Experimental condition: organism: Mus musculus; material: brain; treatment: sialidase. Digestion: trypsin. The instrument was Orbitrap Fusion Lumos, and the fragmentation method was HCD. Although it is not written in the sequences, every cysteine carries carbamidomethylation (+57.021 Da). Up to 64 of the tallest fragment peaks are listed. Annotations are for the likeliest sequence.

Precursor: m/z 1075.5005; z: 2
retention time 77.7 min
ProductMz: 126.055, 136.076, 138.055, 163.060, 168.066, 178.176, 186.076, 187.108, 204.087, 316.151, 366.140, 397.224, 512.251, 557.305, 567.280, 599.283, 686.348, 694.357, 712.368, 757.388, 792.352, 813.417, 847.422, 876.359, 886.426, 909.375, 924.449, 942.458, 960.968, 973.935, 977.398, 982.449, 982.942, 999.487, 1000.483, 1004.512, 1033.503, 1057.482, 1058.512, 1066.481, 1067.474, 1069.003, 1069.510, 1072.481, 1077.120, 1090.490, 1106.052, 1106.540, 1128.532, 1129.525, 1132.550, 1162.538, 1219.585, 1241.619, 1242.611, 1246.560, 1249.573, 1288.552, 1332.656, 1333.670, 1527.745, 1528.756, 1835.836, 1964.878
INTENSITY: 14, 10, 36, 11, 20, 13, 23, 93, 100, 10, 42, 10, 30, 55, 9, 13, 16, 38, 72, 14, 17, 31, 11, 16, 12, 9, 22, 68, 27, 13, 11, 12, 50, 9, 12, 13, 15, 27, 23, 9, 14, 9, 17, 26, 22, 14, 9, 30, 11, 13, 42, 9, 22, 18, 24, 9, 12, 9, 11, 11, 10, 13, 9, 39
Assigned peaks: 187.108 y2 | 316.151 y3 | 909.375 y8 | 999.487 b9 | 1128.532 b10 | 1241.619 b11 | 1527.745 b14 | 982.449 b17^2 | 973.935 b17-17^2 | 136.076 immonium Y | 1242.611 b11+i | 1528.756 b14+i
Top candidate: AYHEQLSVAEITNACFEPA
Confidence: very likely
Elemental formula: C94H140N24O32S
Theoretical neutral mass: 2148.9786 Da
Error: +3.6 ppm
Observed mass: 2148.986 Da
Cleavage: one end was not made by the enzyme